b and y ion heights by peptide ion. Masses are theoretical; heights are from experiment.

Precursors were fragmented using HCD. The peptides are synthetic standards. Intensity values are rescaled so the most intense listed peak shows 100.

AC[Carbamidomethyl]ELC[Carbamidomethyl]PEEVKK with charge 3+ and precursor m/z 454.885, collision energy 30
moz:147.113, height:13, ann:y(1)
moz:232.075, height:32, ann:b(2)
moz:275.208, height:13, ann:y(2)
moz:361.118, height:29, ann:b(3)
moz:365.211, height:25, ann:y(6)++
moz:374.276, height:11, ann:y(3)
moz:445.226, height:24, ann:y(7)++
moz:474.202, height:17, ann:b(4)
moz:501.768, height:6, ann:y(8)++
moz:503.319, height:19, ann:y(4)
moz:566.289, height:7, ann:y(9)++
moz:632.361, height:10, ann:y(5)
moz:634.232, height:4, ann:b(5)
moz:646.305, height:12, ann:y(10)++
moz:729.414, height:100, ann:y(6)
moz:889.445, height:23, ann:y(7)
moz:1002.529, height:8, ann:y(8)

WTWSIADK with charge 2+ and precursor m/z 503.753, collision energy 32
moz:147.113, height:30, ann:y(1)
moz:262.140, height:42, ann:y(2)
moz:288.134, height:32, ann:b(2)
moz:333.177, height:71, ann:y(3)
moz:360.190, height:1, ann:y(6)++
moz:446.261, height:27, ann:y(4)
moz:533.293, height:88, ann:y(5)
moz:674.330, height:3, ann:b(5)
moz:719.372, height:100, ann:y(6)
moz:820.420, height:63, ann:y(7)

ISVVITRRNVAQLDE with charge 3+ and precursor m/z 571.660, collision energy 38
moz:148.060, height:47, ann:y(1)
moz:201.123, height:28, ann:b(2)
moz:263.087, height:30, ann:y(2)
moz:300.192, height:4, ann:b(3)
moz:376.171, height:3, ann:y(3)
moz:399.260, height:5, ann:b(4)
moz:463.301, height:3, ann:b(8)++
moz:520.322, height:5, ann:b(9)++
moz:569.856, height:8, ann:b(10)++
moz:605.375, height:12, ann:b(11)++
moz:657.860, height:11, ann:y(11)++
moz:669.404, height:57, ann:b(12)++
moz:707.394, height:27, ann:y(12)++
moz:725.946, height:5, ann:b(13)++
moz:756.928, height:51, ann:y(13)++
moz:783.460, height:35, ann:b(14)++
moz:800.444, height:100, ann:y(14)++
moz:944.480, height:2, ann:y(8)

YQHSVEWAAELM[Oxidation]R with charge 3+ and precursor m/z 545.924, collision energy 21
moz:175.119, height:4, ann:y(1)
moz:218.123, height:1, ann:y(3)++
moz:282.644, height:5, ann:y(4)++
moz:292.129, height:2, ann:b(2)
moz:318.163, height:29, ann:y(5)++
moz:322.154, height:10, ann:y(2)
moz:353.681, height:18, ann:y(6)++
moz:372.669, height:9, ann:b(6)++
moz:429.188, height:2, ann:b(3)
moz:435.238, height:33, ann:y(3)
moz:446.721, height:22, ann:y(7)++
moz:465.709, height:35, ann:b(7)++
moz:501.227, height:77, ann:b(8)++
moz:511.242, height:2, ann:y(8)++
moz:516.220, height:2, ann:b(4)
moz:536.746, height:25, ann:b(9)++
moz:564.281, height:55, ann:y(4)
moz:601.267, height:12, ann:b(10)++
moz:615.289, height:5, ann:b(5)
moz:635.318, height:100, ann:y(5)
moz:657.809, height:2, ann:b(11)++
moz:672.822, height:3, ann:y(11)++
moz:706.355, height:30, ann:y(6)
moz:744.331, height:23, ann:b(6)
moz:892.435, height:6, ann:y(7)
moz:930.410, height:12, ann:b(7)
moz:1001.448, height:12, ann:b(8)
moz:1072.485, height:3, ann:b(9)
moz:1201.527, height:1, ann:b(10)

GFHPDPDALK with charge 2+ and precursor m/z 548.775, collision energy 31
moz:147.113, height:26, ann:y(1)
moz:260.197, height:8, ann:y(2)
moz:331.234, height:14, ann:y(3)
moz:342.156, height:50, ann:b(3)
moz:378.200, height:5, ann:y(7)++
moz:419.180, height:3, ann:b(8)++
moz:446.730, height:34, ann:y(8)++
moz:543.314, height:47, ann:y(5)
moz:554.236, height:19, ann:b(5)
moz:658.341, height:5, ann:y(6)
moz:755.393, height:100, ann:y(7)
moz:766.315, height:6, ann:b(7)
moz:837.353, height:16, ann:b(8)
moz:892.452, height:5, ann:y(8)
moz:950.437, height:9, ann:b(9)